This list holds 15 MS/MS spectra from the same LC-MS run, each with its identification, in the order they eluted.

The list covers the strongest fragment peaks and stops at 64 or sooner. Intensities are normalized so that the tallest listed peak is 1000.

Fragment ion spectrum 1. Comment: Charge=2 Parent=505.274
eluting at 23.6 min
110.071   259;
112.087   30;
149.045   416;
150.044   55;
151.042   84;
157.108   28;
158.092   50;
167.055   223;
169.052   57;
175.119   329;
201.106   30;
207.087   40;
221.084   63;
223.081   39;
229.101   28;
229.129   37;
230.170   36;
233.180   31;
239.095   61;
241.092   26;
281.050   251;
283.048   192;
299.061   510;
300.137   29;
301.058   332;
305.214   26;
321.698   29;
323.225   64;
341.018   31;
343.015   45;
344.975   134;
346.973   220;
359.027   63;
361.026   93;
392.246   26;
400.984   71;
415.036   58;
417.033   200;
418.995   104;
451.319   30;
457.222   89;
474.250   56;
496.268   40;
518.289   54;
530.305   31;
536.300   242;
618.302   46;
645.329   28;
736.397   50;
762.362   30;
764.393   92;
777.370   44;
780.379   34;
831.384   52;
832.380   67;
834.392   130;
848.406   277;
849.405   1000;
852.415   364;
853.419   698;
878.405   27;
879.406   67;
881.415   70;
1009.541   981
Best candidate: [+304.2071]-SGSPMAR (fairly confident)
Peak annotations:
| m/z | ion |
|---|---|
| 112.087 | immonium R-NH3 |
| 157.108 | y(1)-H2O |
| 158.092 | y(1)-NH3 |
| 175.119 | y(1) |
| 229.129 | y(2)-NH3 |
| 305.214 | whole tag |
| 392.246 | b(1) |
| 457.222 | y(4)-NH3 |
| 474.250 | y(4) |
| 496.268 | prec-H2O^2+ |
| 518.289 | b(3)-H2O |
| 536.300 | b(3) |
| 618.302 | y(6) |
| 736.397 | a(5) |
| 764.393 | b(5) |
| 1009.541 | prec |

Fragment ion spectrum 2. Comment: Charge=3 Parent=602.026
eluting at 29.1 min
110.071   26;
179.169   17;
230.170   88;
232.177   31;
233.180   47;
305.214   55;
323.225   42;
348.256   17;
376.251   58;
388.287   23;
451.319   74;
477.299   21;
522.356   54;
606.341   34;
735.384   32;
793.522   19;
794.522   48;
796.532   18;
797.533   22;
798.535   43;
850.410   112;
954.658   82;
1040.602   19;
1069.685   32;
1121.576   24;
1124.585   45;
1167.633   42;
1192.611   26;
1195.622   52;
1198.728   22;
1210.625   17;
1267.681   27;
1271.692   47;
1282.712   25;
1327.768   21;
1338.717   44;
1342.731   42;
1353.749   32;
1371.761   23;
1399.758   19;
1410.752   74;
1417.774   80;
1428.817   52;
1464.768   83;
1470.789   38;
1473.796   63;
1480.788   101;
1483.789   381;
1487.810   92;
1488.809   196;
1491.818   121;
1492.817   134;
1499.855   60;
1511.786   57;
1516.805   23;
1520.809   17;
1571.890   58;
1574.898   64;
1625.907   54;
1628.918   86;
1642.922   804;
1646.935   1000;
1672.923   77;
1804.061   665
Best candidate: [+304.2071]-ATEEDK[+304.2071]AK[+304.2071] (fairly confident)
Peak annotations:
| m/z | ion |
|---|---|
| 305.214 | whole tag |
| 348.256 | a(1) |
| 376.251 | b(1) |
| 451.319 | y(1) |
| 477.299 | b(2) |
| 522.356 | y(2) |
| 606.341 | b(3) |
| 735.384 | b(4) |
| 850.410 | b(5) |
| 954.658 | y(3) |
| 1069.685 | y(4) |
| 1198.728 | y(5) |
| 1282.712 | b(6) |
| 1327.768 | y(6) |
| 1353.749 | b(7) |
| 1428.817 | y(7) |
| 1804.061 | prec |

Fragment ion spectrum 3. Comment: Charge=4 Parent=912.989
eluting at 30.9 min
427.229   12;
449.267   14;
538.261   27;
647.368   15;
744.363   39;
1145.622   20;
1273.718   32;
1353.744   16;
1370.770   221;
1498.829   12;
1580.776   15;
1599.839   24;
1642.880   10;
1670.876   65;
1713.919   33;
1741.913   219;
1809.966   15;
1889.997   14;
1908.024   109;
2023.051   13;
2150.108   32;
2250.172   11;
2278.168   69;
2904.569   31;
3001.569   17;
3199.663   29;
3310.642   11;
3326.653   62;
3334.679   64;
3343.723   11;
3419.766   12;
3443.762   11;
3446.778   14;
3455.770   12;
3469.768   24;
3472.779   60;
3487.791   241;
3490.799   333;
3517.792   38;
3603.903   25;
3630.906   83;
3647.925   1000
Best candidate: [+304.2071]-GSPTPSGTRPTAGQAAPPSQQPPK[+304.2071]PQEQSR (fairly confident)
Peak annotations:
| m/z | ion |
|---|---|
| 449.267 | b(2) |
| 538.261 | internal PPSQQ |
| 647.368 | b(4) |
| 744.363 | y(6) |
| 1145.622 | b(9) |
| 1273.718 | y(8) |
| 1353.744 | y(9)-NH3 |
| 1370.770 | y(9) |
| 1498.829 | y(10) |
| 1599.839 | b(14) |
| 1642.880 | a(15) |
| 1670.876 | b(15) |
| 1713.919 | y(12) |
| 1741.913 | b(16) |
| 1889.997 | y(14)-H2O |
| 1908.024 | y(14) |
| 2023.051 | b(19) |

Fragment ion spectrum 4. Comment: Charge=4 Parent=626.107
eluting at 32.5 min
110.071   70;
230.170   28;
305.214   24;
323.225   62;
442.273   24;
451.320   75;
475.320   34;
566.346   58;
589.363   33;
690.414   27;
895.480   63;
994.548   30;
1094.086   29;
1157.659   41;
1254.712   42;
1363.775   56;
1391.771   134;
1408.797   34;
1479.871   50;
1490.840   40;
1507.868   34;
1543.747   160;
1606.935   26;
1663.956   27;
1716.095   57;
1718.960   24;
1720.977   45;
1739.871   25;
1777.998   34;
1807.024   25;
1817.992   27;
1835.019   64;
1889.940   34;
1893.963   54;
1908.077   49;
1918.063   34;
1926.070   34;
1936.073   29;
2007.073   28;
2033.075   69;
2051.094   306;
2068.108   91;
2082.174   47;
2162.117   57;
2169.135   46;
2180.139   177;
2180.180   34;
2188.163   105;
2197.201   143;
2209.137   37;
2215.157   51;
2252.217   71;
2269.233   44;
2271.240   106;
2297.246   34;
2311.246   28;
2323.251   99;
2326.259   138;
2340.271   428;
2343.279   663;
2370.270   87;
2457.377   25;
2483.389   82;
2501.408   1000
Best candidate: [+304.2071]-DRVETLRPHVVGGGGTDK[+304.2071] (confident)
Peak annotations:
| m/z | ion |
|---|---|
| 110.071 | immonium H |
| 305.214 | whole tag |
| 451.320 | y(1) |
| 566.346 | y(2) |
| 895.480 | y(7) |
| 994.548 | y(8) |
| 1157.659 | b(7)-NH3 |
| 1254.712 | b(8)-NH3 |
| 1391.771 | b(9)-NH3 |
| 1408.797 | b(9) |
| 1479.871 | a(10) |
| 1490.840 | b(10)-NH3 |
| 1507.868 | b(10) |
| 1606.935 | b(11) |
| 1663.956 | b(12) |
| 1720.977 | b(13) |
| 1777.998 | b(14) |
| 1807.024 | a(15) |
| 1817.992 | b(15)-NH3 |
| 1835.019 | b(15) |
| 1908.077 | y(16)-H2O |
| 1918.063 | b(16)-H2O |
| 1926.070 | y(16) |
| 1936.073 | b(16) |
| 2033.075 | b(17)-H2O |
| 2051.094 | b(17) |
| 2082.174 | y(17) |
| 2501.408 | prec |

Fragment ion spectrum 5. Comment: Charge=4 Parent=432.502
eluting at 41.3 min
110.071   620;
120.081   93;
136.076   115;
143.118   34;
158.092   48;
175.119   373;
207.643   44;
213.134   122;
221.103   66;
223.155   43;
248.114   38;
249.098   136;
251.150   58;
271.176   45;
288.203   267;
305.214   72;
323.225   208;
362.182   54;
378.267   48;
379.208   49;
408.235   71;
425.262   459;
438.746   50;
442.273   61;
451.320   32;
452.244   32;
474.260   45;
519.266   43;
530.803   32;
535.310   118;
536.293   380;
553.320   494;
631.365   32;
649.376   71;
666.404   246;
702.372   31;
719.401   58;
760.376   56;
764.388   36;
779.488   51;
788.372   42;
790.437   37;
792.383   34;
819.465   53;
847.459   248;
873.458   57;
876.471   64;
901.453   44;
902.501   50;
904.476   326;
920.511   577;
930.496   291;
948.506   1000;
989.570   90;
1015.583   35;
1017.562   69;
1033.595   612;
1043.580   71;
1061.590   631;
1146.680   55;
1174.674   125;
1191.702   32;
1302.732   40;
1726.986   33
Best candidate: [+304.2071]-REEAGTLLQHLR (confident)
Peak annotations:
| m/z | ion |
|---|---|
| 110.071 | immonium H |
| 158.092 | y(1)-NH3 |
| 175.119 | y(1) |
| 213.134 | y(3)^2+ |
| 223.155 | internal HL-CO |
| 251.150 | internal HL |
| 271.176 | y(2)-NH3 |
| 288.203 | y(2) |
| 305.214 | whole tag |
| 379.208 | internal LQH |
| 408.235 | y(3)-NH3 |
| 425.262 | y(3) |
| 535.310 | y(4)-H2O |
| 536.293 | y(4)-NH3 |
| 553.320 | y(4) |
| 649.376 | y(5)-NH3 |
| 666.404 | y(5) |
| 702.372 | b(3)-NH3 |
| 719.401 | b(3) |
| 779.488 | y(6) |
| 790.437 | b(4) |
| 819.465 | a(5) |
| 847.459 | b(5) |
| 920.511 | a(6) |
| 930.496 | b(6)-H2O |
| 948.506 | b(6) |
| 1033.595 | a(7) |
| 1043.580 | b(7)-H2O |
| 1061.590 | b(7) |
| 1146.680 | a(8) |
| 1174.674 | b(8) |
| 1302.732 | b(9) |
| 1726.986 | prec |

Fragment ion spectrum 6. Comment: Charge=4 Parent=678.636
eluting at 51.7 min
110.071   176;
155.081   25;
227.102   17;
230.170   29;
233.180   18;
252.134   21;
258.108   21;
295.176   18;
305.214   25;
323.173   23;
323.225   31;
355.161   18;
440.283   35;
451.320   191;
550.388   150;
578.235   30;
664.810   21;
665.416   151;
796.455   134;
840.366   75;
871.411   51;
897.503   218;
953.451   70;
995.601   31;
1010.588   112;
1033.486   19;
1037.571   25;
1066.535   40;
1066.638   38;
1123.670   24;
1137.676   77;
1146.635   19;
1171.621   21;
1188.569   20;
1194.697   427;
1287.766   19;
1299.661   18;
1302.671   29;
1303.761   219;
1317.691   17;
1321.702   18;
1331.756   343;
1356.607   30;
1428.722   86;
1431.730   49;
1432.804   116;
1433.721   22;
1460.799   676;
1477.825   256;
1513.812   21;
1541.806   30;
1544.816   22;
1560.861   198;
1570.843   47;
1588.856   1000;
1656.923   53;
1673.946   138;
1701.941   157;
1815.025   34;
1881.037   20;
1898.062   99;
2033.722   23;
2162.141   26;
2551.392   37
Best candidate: [+304.2071]-K[+304.2071]EEAAGHEQILTMDVK[+304.2071] (confident)
Peak annotations:
| m/z | ion |
|---|---|
| 110.071 | immonium H |
| 258.108 | internal EQ |
| 305.214 | whole tag |
| 451.320 | y(1) |
| 550.388 | y(2) |
| 665.416 | y(3) |
| 796.455 | y(4) |
| 897.503 | y(5) |
| 995.601 | b(3) |
| 1010.588 | y(6) |
| 1066.638 | b(4) |
| 1123.670 | y(7) |
| 1137.676 | b(5) |
| 1194.697 | b(6) |
| 1303.761 | a(7) |
| 1331.756 | b(7) |
| 1432.804 | a(8) |
| 1460.799 | b(8) |
| 1560.861 | a(9) |
| 1570.843 | b(9)-H2O |
| 1588.856 | b(9) |
| 1673.946 | a(10) |
| 1701.941 | b(10) |
| 1815.025 | b(11) |
| 1898.062 | b(12)-H2O |
| 2162.141 | b(14) |
Likely co-fragmented peptide: [+304.2071]-YSNSDVIIYVGC[+57.0215]GER, 3+, precursor 679.34. Ions: y(5) 578.235, y(7) 840.366, b(5) 871.411, y(8) 953.451, y(9) 1066.535

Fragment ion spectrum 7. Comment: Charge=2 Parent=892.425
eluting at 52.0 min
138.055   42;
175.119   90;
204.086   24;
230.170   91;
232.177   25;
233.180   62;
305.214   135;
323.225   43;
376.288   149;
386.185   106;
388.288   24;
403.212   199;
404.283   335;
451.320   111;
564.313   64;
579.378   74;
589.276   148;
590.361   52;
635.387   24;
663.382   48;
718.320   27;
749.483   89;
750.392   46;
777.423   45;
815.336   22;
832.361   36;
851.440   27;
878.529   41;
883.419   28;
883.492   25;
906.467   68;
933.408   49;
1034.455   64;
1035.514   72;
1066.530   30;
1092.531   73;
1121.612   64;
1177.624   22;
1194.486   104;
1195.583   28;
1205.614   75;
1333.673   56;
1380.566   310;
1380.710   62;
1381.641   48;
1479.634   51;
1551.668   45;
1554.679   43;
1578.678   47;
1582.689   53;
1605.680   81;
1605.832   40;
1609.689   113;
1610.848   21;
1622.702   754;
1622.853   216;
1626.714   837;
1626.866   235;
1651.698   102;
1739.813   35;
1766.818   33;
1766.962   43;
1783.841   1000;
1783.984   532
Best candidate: [+304.2071]-VWC[+57.0215]TTNEGEPMR (confident)
Peak annotations:
| m/z | ion |
|---|---|
| 175.119 | y(1) |
| 305.214 | whole tag |
| 376.288 | a(1) |
| 386.185 | y(3)-NH3 |
| 403.212 | y(3) |
| 404.283 | b(1) |
| 589.276 | y(5) |
| 590.361 | b(2) |
| 718.320 | y(6) |
| 750.392 | b(3) |
| 815.336 | y(7)-NH3 |
| 832.361 | y(7) |
| 851.440 | b(4) |
| 883.419 | prec-H2O^2+ |
| 933.408 | y(8) |
| 1034.455 | y(9) |
| 1066.530 | b(6) |
| 1194.486 | y(10) |
| 1195.583 | b(7) |
| 1380.566 | y(11) |
| 1381.641 | b(9) |
| 1783.841 | prec |

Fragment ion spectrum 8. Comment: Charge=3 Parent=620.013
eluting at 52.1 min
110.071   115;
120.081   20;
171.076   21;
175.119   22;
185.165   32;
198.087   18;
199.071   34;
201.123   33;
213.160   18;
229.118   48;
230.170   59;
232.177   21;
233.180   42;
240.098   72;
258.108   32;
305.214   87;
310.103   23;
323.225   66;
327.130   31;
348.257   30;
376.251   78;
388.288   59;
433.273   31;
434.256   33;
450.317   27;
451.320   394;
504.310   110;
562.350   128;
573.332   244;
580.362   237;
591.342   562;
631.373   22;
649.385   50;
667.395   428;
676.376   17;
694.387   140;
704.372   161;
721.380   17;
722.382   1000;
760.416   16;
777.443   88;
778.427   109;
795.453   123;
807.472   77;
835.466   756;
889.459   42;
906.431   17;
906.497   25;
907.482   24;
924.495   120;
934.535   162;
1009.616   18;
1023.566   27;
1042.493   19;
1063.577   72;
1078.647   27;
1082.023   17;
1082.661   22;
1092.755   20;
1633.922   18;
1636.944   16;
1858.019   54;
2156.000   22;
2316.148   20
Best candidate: [+304.2071]-AQSMLVEQSEK[+304.2071] (confident)
Peak annotations:
| m/z | ion |
|---|---|
| 185.165 | internal LV-CO |
| 201.123 | internal VE-CO |
| 213.160 | internal LV |
| 229.118 | internal VE |
| 240.098 | internal EQ-H2O |
| 258.108 | internal EQ |
| 305.214 | whole tag |
| 348.257 | a(1) |
| 376.251 | b(1) |
| 451.320 | y(1) |
| 504.310 | b(2) |
| 562.350 | y(2)-H2O |
| 573.332 | b(3)-H2O |
| 580.362 | y(2) |
| 591.342 | b(3) |
| 649.385 | y(3)-H2O |
| 667.395 | y(3) |
| 694.387 | a(4) |
| 704.372 | b(4)-H2O |
| 722.382 | b(4) |
| 777.443 | y(4)-H2O |
| 778.427 | y(4)-NH3 |
| 795.453 | y(4) |
| 807.472 | a(5) |
| 835.466 | b(5) |
| 924.495 | y(5) |
| 934.535 | b(6) |
| 1023.566 | y(6) |
| 1063.577 | b(7) |
| 1858.019 | prec |

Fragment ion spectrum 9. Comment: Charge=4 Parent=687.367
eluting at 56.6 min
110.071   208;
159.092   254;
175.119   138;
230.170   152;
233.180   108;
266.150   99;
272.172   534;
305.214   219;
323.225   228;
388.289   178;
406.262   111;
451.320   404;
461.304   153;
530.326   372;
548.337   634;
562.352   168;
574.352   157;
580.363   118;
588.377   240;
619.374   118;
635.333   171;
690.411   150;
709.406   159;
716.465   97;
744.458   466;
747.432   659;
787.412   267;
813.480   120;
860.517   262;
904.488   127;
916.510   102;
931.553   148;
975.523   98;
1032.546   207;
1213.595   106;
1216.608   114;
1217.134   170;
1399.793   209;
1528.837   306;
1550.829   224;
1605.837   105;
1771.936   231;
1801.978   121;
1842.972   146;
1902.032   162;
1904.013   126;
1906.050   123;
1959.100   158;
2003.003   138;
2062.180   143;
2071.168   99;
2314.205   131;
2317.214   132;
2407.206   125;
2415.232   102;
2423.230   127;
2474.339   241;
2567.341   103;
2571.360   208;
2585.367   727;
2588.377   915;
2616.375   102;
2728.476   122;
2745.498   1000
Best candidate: [+304.2071]-GVSPVC[+57.0215]AGWEK[+304.2071]EEEEK[+304.2071] (confident)
Peak annotations:
| m/z | ion |
|---|---|
| 159.092 | immonium W |
| 305.214 | whole tag |
| 451.320 | y(1) |
| 461.304 | b(2) |
| 530.326 | b(3)-H2O |
| 548.337 | b(3) |
| 562.352 | y(2)-H2O |
| 580.363 | y(2) |
| 709.406 | y(3) |
| 716.465 | a(5) |
| 744.458 | b(5) |
| 904.488 | b(6) |
| 975.523 | b(7) |
| 1032.546 | b(8) |
| 1399.793 | y(6) |
| 1528.837 | y(7) |
| 1771.936 | y(9) |
| 1842.972 | y(10) |
| 2003.003 | y(11) |

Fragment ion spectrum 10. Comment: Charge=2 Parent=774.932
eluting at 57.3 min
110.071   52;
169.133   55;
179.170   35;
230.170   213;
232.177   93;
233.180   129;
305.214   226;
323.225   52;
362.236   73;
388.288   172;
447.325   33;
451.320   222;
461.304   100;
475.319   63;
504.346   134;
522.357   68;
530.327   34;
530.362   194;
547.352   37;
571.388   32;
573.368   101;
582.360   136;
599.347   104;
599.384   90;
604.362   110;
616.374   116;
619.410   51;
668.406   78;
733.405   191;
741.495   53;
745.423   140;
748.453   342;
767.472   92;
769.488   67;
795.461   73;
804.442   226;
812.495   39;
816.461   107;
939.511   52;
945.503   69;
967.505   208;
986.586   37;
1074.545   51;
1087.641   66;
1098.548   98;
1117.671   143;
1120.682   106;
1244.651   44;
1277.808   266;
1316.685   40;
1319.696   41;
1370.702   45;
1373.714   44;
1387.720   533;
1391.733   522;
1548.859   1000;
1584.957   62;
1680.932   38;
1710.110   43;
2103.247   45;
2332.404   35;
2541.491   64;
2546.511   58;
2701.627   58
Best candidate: [+304.2071]-GLEEAYMK[+304.2071] (confident)
Peak annotations:
| m/z | ion |
|---|---|
| 305.214 | whole tag |
| 362.236 | b(1) |
| 447.325 | a(2) |
| 451.320 | y(1) |
| 475.319 | b(2) |
| 582.360 | y(2) |
| 604.362 | b(3) |
| 733.405 | b(4) |
| 745.423 | y(3) |
| 804.442 | b(5) |
| 816.461 | y(4) |
| 939.511 | a(6) |
| 945.503 | y(5) |
| 967.505 | b(6) |
| 1074.545 | y(6) |
| 1098.548 | b(7) |
| 1548.859 | prec |

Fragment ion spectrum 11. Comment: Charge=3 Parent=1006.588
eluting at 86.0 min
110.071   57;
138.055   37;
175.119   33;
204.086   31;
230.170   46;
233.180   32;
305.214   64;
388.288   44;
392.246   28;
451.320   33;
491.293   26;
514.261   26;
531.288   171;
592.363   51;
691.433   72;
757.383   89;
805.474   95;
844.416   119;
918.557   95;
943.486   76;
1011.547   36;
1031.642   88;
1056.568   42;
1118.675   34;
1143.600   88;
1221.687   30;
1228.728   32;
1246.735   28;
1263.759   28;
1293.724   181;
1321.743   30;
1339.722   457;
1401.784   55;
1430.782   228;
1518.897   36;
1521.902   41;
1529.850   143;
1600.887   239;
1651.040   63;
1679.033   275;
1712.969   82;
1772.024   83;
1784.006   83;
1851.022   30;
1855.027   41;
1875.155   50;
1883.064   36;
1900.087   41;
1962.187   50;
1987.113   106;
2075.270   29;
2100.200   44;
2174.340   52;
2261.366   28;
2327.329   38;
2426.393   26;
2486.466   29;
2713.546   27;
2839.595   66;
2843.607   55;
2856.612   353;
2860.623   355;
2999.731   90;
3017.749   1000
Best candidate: [+304.2071]-SSLVNLLSQK[+304.2071]PVSIVSPEPGTTR (confident)
Peak annotations:
| m/z | ion |
|---|---|
| 175.119 | y(1) |
| 305.214 | whole tag |
| 392.246 | b(1) |
| 514.261 | y(5)-NH3 |
| 531.288 | y(5) |
| 592.363 | b(3) |
| 691.433 | b(4) |
| 757.383 | y(7) |
| 805.474 | b(5) |
| 844.416 | y(8) |
| 918.557 | b(6) |
| 943.486 | y(9) |
| 1031.642 | b(7) |
| 1056.568 | y(10) |
| 1118.675 | b(8) |
| 1143.600 | y(11) |
| 1228.728 | b(9)-H2O |
| 1246.735 | b(9) |
| 1339.722 | y(13) |
| 1651.040 | a(10) |
| 1679.033 | b(10) |
| 1772.024 | y(14) |
| 1875.155 | b(12) |
| 1883.064 | y(15)-NH3 |
| 1900.087 | y(15) |
| 1962.187 | b(13) |
| 1987.113 | y(16) |
| 2075.270 | b(14) |
| 2100.200 | y(17) |
| 2174.340 | b(15) |
| 2261.366 | b(16) |
| 2327.329 | y(19) |
| 2426.393 | y(20) |
| 3017.749 | prec |

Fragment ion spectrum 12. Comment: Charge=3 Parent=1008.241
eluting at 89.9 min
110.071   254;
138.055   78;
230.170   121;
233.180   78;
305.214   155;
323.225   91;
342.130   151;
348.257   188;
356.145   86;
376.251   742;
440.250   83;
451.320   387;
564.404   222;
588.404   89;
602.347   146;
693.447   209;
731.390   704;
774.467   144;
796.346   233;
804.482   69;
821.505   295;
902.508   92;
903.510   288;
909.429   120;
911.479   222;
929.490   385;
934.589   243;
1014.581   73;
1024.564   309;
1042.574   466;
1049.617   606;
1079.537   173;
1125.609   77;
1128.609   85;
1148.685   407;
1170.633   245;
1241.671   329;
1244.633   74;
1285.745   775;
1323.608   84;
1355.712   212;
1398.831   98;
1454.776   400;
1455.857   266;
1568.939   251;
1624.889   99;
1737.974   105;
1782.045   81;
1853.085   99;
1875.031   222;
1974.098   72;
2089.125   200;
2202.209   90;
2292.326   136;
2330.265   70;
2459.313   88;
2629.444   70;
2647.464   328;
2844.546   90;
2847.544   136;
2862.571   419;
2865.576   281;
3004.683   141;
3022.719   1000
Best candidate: [+304.2071]-APEEPTIQANVLGIHVDIQELK[+304.2071] (confident)
Peak annotations:
| m/z | ion |
|---|---|
| 110.071 | immonium H |
| 305.214 | whole tag |
| 348.257 | a(1) |
| 356.145 | internal PEE |
| 376.251 | b(1) |
| 440.250 | internal PTIQ |
| 451.320 | y(1) |
| 564.404 | y(2) |
| 602.347 | b(3) |
| 693.447 | y(3) |
| 731.390 | b(4) |
| 804.482 | y(4)-NH3 |
| 821.505 | y(4) |
| 911.479 | b(6)-H2O |
| 929.490 | b(6) |
| 934.589 | y(5) |
| 1014.581 | a(7) |
| 1024.564 | b(7)-H2O |
| 1042.574 | b(7) |
| 1049.617 | y(6) |
| 1148.685 | y(7) |
| 1170.633 | b(8) |
| 1241.671 | b(9) |
| 1285.745 | y(8) |
| 1355.712 | b(10) |
| 1398.831 | y(9) |
| 1454.776 | b(11) |
| 1455.857 | y(10) |
| 1568.939 | y(11) |
| 1624.889 | b(13) |
| 1737.974 | b(14) |
| 1782.045 | y(13) |
| 1853.085 | y(14) |
| 1875.031 | b(15) |
| 1974.098 | b(16) |
| 2089.125 | b(17) |
| 2202.209 | b(18) |
| 2292.326 | y(18) |
| 2330.265 | b(19) |
| 2459.313 | b(20) |
| 2629.444 | y(21)-H2O |
| 2647.464 | y(21) |
| 3022.719 | prec |
Likely co-fragmented peptide: [+304.2071]-ALVADEPEDLDTEDEGLISFEEER, 3+, precursor 1009.15. Ions: b(3) 588.404, b(5) 774.467, y(6) 796.346, b(6) 903.510, y(7) 909.429, y(9) 1079.537, b(9) 1244.633, y(11) 1323.608

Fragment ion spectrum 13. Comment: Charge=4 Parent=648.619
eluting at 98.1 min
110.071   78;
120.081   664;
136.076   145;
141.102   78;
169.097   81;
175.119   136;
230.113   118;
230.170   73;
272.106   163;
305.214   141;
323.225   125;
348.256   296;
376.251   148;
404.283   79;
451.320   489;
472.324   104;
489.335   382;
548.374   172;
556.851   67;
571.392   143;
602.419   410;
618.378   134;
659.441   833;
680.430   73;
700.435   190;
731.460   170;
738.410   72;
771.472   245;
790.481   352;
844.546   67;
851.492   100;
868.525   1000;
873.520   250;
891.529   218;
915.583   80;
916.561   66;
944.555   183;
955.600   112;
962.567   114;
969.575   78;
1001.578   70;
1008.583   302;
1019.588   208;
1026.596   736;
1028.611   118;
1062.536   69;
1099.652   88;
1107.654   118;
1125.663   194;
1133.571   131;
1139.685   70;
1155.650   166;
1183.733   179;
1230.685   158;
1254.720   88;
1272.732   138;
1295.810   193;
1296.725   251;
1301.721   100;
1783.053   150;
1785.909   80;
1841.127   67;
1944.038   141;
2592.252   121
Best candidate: [+304.2071]-ALIGMTAGATGAFVGTPAEVALIR (confident)
Peak annotations:
| m/z | ion |
|---|---|
| 120.081 | immonium F |
| 141.102 | internal PA-CO |
| 169.097 | internal PA |
| 175.119 | y(1) |
| 230.113 | internal TAG |
| 305.214 | whole tag |
| 348.256 | a(1) |
| 376.251 | b(1) |
| 472.324 | y(4) |
| 489.335 | b(2) |
| 571.392 | y(5) |
| 602.419 | b(3) |
| 659.441 | b(4) |
| 700.435 | y(6) |
| 771.472 | y(7) |
| 790.481 | b(5) |
| 851.492 | y(8)-NH3 |
| 868.525 | y(8) |
| 873.520 | b(6)-H2O |
| 891.529 | b(6) |
| 944.555 | b(7)-H2O |
| 962.567 | b(7) |
| 969.575 | y(9) |
| 1001.578 | b(8)-H2O |
| 1008.583 | y(10)-H2O |
| 1019.588 | b(8) |
| 1026.596 | y(10) |
| 1107.654 | y(11)-H2O |
| 1125.663 | y(11) |
| 1230.685 | b(11)-H2O |
| 1254.720 | y(12)-H2O |
| 1272.732 | y(12) |
| 1301.721 | b(12)-H2O |

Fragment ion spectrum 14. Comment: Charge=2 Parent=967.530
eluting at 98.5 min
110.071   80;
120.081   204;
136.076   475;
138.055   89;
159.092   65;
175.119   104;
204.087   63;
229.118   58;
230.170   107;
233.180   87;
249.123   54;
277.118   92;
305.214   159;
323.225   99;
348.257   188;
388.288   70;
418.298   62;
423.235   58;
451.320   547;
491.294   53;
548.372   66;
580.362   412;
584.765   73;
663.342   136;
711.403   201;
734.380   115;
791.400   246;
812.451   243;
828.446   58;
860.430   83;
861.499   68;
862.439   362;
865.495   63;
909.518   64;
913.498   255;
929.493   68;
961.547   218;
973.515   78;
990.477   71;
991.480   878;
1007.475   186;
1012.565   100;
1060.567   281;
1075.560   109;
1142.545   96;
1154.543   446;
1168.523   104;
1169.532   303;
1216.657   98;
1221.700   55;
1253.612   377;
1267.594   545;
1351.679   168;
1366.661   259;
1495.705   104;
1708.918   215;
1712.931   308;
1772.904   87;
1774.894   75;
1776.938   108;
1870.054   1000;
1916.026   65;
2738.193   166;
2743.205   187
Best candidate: [+304.2071]-NM[+15.9949]FFIPSGLAIFTR (fairly confident)
Peak annotations:
| m/z | ion |
|---|---|
| 120.081 | immonium F |
| 175.119 | y(1) |
| 305.214 | whole tag |
| 423.235 | y(3) |
| 860.430 | b(4) |
| 909.518 | b(5)-CH4SO |
| 961.547 | y(9) |
| 973.515 | b(5) |
| 1221.700 | y(11) |

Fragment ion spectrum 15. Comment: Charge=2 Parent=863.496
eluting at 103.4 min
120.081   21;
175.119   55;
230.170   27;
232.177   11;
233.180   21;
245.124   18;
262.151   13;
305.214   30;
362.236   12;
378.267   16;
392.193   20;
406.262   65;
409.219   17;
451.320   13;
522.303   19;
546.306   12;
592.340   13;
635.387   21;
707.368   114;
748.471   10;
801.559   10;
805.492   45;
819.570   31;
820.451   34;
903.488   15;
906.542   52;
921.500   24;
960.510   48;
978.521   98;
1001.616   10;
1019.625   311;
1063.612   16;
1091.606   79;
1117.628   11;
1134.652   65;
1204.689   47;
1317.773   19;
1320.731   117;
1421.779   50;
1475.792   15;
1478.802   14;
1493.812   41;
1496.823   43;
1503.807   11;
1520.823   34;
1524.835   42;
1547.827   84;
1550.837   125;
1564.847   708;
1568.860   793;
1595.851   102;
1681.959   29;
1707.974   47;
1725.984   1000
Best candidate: [+304.2071]-TWDLTGLLLFSR (confident)
Peak annotations:
| m/z | ion |
|---|---|
| 120.081 | immonium F |
| 175.119 | y(1) |
| 245.124 | y(2)-NH3 |
| 262.151 | y(2) |
| 305.214 | whole tag |
| 378.267 | a(1) |
| 392.193 | y(3)-NH3 |
| 406.262 | b(1) |
| 409.219 | y(3) |
| 522.303 | y(4) |
| 592.340 | b(2) |
| 635.387 | y(5) |
| 707.368 | b(3) |
| 748.471 | y(6) |
| 805.492 | y(7) |
| 820.451 | b(4) |
| 903.488 | b(5)-H2O |
| 906.542 | y(8) |
| 921.500 | b(5) |
| 960.510 | b(6)-H2O |
| 978.521 | b(6) |
| 1001.616 | y(9)-H2O |
| 1019.625 | y(9) |
| 1063.612 | a(7) |
| 1091.606 | b(7) |
| 1117.628 | y(10)-NH3 |
| 1134.652 | y(10) |
| 1204.689 | b(8) |
| 1317.773 | b(9) |
| 1320.731 | y(11) |
| 1725.984 | prec |

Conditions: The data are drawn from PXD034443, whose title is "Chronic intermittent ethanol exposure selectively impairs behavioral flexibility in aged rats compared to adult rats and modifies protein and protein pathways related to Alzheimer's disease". Organism(s): Rattus norvegicus. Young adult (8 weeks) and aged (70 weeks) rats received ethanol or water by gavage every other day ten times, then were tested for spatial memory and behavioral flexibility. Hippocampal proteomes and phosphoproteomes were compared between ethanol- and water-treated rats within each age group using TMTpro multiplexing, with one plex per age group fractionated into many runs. Experimental condition: material: hippocampus; time: aged (70 weeks old at start); tmt mix: ethanol gavage and water gavage rats; fraction: 24. Cleavage enzyme: trypsin. The instrument used was Q Exactive HF.